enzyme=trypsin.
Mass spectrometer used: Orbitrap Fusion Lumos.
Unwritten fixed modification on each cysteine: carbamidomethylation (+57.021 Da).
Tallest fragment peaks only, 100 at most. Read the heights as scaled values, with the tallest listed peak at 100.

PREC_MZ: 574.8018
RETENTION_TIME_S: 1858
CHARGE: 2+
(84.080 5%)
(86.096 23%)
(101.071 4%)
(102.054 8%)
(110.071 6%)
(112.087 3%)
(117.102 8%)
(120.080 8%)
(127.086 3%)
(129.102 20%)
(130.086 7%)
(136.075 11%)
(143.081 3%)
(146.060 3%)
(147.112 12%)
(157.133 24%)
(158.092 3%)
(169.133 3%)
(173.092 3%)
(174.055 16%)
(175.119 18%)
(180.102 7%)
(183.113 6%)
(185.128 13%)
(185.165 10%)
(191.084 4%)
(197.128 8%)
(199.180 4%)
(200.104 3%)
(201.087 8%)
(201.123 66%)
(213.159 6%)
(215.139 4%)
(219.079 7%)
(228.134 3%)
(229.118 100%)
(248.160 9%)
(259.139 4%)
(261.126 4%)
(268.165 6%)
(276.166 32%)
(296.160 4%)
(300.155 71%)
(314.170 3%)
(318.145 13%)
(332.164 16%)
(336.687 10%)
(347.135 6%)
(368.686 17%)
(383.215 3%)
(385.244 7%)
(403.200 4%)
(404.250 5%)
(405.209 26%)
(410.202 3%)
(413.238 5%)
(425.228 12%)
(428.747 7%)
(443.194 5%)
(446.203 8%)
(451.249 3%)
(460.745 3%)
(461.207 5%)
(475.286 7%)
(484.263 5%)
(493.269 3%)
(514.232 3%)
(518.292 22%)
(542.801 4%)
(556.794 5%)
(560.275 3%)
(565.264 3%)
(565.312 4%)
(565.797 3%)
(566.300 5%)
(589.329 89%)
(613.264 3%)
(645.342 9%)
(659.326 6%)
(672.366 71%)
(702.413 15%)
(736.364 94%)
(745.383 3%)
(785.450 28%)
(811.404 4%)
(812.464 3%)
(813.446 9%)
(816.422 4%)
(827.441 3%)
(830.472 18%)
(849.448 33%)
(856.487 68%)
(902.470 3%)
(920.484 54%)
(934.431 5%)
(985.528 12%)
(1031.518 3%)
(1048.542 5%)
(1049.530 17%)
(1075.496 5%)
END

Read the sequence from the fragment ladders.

The precursor appears at m/z 574.8018 with charge 2+; its neutral mass is 1147.589 Da.

y ladder, read from the C-terminal end, beginning with water plus a proton (19.018):
y1 175.119: +156.101 = R
y2 276.166: +101.047 = T
y3 405.209: +129.043 = E
y4 518.292: +113.083 = L/I
y5 589.329: +71.037 = A
y6 736.364: +147.035 = M(+15.99)
y7 849.448: +113.084 = L/I
y8 920.484: +71.036 = A
y9 1049.530: +129.046 = E
Gap between the last y ion and the whole peptide (MH+): 99.07 = V

b series | from N-terminus | start H+ (1.007):
b2 229.118: +228.111 = a gap that fits D + L/I, or E + V, or M + P (order open)
b3 300.155: +71.037 = A
b4 413.238: +113.083 = L/I
b5 560.275: +147.037 = M(+15.99)

For the matched peptide, VEAIM[Oxidation]AIETR, the calculated mass is 1147.591 Da. These steps cannot tell L from I.

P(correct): 0.99
What each peak is:
229.118 b2
736.364 y6
589.329 y5
672.366 y6-CH4SO
300.155 b3
856.487 y8-CH4SO
201.123 a2
920.484 y8
849.448 y7
276.166 y2
785.450 y7-CH4SO
405.209 y3
157.133 int. AI-CO
86.096 immonium L/I
518.292 y4
175.119 y1
368.686 y6++
1049.530 y9
332.164 int. AIM[Oxidation]
185.128 int. AI
425.228 y7++
985.528 y9-CH4SO
336.687 y6-CH4SO++
102.054 immonium E
201.087 int. EA
428.747 y8-CH4SO++
385.244 a4
219.079 int. M[Oxidation]A
413.238 b4
461.207 int. EAIM[Oxidation]
261.126 int. IM[Oxidation]
403.200 int. AIM[Oxidation]A
191.084 int. M[Oxidation]A-CO
296.160 int. EAI-H2O
542.801 precursor-CH4SO++
259.139 y2-NH3
112.087 immonium R-NH3
1031.518 y9-H2O
173.092 int. EA-CO
902.470 y8-H2O
565.797 precursor-H2O++
460.745 y8++
560.275 b5
314.170 int. EAI
158.092 y1-NH3